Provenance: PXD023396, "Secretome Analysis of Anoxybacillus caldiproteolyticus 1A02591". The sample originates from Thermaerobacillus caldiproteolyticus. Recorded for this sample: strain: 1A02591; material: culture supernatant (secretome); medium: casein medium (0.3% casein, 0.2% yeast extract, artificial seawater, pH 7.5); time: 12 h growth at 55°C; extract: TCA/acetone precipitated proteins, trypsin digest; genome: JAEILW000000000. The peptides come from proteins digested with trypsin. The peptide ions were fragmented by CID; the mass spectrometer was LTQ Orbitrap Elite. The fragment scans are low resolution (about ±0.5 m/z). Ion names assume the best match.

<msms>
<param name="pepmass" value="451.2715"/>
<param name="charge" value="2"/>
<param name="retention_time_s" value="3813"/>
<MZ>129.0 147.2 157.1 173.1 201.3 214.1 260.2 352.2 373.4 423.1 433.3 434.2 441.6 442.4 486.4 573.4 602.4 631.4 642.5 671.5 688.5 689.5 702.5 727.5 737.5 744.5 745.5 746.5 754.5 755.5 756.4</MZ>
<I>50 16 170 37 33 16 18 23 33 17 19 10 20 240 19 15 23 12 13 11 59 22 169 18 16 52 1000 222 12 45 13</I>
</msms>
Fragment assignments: y2 +IK 260.2, y3 +L 373.4, y6 +N(deam)SI 688.5, y7 +G 745.5, b2 +GV 157.1, b8 755.5, precursor-H2O 2+ 442.4, y6 isotope 689.5, y7 isotope 746.5, b8 isotope 756.4
Peptide call: GVGN(deam)SILIK
Confidence: secure
Runners-up: none in contention
Modifications: deamidation on N4 | Calculated monoisotopic mass: 900.5280 Da | Matched intensity: 75% | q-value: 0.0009 | Protein: Enolase (eno, A0A7W0BZ67) | Location: 331-339 | Protein's organism: Thermaerobacillus caldiproteolyticus | Order not shown by the fragments: G1-V2, N4-I6